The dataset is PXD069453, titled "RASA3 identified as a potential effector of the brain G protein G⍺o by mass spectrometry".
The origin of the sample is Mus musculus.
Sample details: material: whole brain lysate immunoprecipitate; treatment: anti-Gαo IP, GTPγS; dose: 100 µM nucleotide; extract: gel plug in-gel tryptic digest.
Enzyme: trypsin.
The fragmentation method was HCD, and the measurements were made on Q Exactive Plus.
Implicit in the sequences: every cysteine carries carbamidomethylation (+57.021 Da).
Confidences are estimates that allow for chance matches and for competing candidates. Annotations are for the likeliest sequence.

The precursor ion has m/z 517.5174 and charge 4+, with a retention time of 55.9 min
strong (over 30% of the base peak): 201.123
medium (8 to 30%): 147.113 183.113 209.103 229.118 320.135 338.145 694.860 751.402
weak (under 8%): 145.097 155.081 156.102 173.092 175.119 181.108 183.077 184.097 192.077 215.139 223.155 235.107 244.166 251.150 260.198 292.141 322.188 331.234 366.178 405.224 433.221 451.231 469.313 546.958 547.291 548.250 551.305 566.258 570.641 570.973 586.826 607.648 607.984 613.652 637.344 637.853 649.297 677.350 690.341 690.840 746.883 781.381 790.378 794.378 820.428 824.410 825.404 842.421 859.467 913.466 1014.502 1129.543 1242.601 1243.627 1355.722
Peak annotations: 147.113 y1 +K, 260.198 y2 +I, 331.234 y3 +A, 859.467 y7, 551.305 y9(2+) +NK, 586.826 y10(2+) +A, 637.344 y11(2+) +T, 694.860 y12(2+) +D, 751.402 y13(2+) +I, 546.958 y14(3+) +H, 570.641 y15(3+) +A, 613.652 y16(3+) +E, 229.118 b2 +DL, 566.258 b5 +EAH, 794.378 b7 +ID, 548.250 b5-H2O, 201.123 a2, 145.097 int. TA-CO, 155.081 int. TA-H2O, 173.092 int. TA, 181.108 int. AH-CO, 209.103 int. AH, 223.155 int. HI-CO, 251.150 int. HI, 320.135 int. EAH-H2O, 322.188 int. AHI, 338.145 int. EAH, 366.178 int. HID, 451.231 int. LEAH, 547.291 y14(3+) 13C, 570.973 y15(3+) 13C
Proposed peptide: DLEAHIDTANKNREEAIK
Conf.: near certain
PTMs: none
Calculated monoisotopic mass: 2066.0392 Da
Mass error: +0.6 ppm
Bonds covered: 12 of 17
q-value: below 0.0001
Protein match: Myosin-9 (Myh9, Q8VDD5)
Protein positions: 1621-1638
Stretches of unproven order: D1-L2, N10-K11, N12-E15